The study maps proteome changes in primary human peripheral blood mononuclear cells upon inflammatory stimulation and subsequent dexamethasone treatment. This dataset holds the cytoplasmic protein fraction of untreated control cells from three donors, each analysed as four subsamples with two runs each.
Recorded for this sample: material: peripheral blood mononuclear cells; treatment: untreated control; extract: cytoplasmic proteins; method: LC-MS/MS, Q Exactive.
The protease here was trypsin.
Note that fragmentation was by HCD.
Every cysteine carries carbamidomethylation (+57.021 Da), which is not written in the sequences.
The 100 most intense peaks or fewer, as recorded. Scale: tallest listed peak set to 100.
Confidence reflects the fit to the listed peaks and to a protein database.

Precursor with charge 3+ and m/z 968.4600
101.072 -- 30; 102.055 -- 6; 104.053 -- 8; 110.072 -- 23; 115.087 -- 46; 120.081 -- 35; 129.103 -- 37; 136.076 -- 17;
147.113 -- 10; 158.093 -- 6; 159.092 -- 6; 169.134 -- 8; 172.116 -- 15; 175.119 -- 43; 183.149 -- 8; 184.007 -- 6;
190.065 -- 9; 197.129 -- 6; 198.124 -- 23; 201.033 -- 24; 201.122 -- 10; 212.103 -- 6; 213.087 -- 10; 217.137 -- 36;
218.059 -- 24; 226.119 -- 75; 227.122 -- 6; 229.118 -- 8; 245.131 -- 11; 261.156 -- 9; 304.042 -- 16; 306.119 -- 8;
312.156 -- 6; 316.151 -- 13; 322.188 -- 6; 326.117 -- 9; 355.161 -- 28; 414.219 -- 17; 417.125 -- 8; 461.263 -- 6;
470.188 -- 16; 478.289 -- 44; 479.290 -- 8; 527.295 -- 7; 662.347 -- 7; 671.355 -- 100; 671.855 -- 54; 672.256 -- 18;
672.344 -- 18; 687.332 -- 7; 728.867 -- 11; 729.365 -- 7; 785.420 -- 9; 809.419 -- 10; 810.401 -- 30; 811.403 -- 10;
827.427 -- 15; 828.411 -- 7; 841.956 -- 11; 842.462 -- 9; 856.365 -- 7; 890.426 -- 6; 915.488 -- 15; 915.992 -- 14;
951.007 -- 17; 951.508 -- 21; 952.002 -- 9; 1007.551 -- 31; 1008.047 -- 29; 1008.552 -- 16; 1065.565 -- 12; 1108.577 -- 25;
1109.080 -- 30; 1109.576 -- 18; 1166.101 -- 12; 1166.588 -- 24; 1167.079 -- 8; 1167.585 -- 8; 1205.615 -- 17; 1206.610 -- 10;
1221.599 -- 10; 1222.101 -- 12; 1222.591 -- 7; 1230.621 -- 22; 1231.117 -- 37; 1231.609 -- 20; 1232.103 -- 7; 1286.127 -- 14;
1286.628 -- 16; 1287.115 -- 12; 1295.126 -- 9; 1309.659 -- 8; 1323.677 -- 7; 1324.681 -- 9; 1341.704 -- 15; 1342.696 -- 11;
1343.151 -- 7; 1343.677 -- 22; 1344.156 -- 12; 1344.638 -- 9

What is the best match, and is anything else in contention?
GCPQ[Deamidated]EDSDIAFLIDGSGSIIPHDFRR, 0.95

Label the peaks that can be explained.
102.055 [E immonium], 110.072 [H immonium], 120.081 [F immonium], 158.093 [y1-NH3], 175.119 [y1], 190.065 [a2], 201.122 [int SI], 218.059 [b2], 229.118 [int DI], 316.151 [int SDI], 414.219 [y6++], 461.263 [y3-NH3], 478.289 [y3], 479.290 [y3 M+1], 527.295 [y8++], 662.347 [y12-H2O++], 671.355 [y12++], 671.855 [y12++ M+1], 728.867 [y13++], 729.365 [y13++ M+1], 785.420 [y14++], 809.419 [y6-H2O], 810.401 [y6-NH3], 811.403 [y6-NH3 M+1], 827.427 [y6], 841.956 [y15++], 842.462 [y15++ M+1], 915.488 [y16++], 915.992 [y16++ M+1], 951.007 [y17++], 951.508 [y17++ M+1], 952.002 [y17++ M+2], 1007.551 [y18++], 1008.047 [y18++ M+1], 1008.552 [y18++ M+2], 1108.577 [y20++], 1109.080 [y20++ M+1], 1109.576 [y20++ M+2], 1166.101 [y21++], 1221.599 [y22-H2O++], 1222.101 [y22-H2O++ M+1], 1230.621 [y22++], 1231.117 [y22++ M+1], 1231.609 [y22++ M+2], 1232.103 [y22++ M+3], 1286.127 [y23-H2O++], 1286.628 [y23-H2O++ M+1], 1295.126 [y23++], 1323.677 [y12-H2O], 1324.681 [y12-NH3], 1341.704 [y12], 1342.696 [y12 M+1], 1343.677 [y24++]

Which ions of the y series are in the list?
y1, y3, y6, y8, y12, y13, y14, y15, y16, y17, y18, y20, y21, y22, y23 and y24.

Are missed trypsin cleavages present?
The count is 1, after R25.

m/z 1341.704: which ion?
m/z 1341.704 is assigned as y12, that is, the last 12 residues (GSGSIIPHDFRR), charge 1+.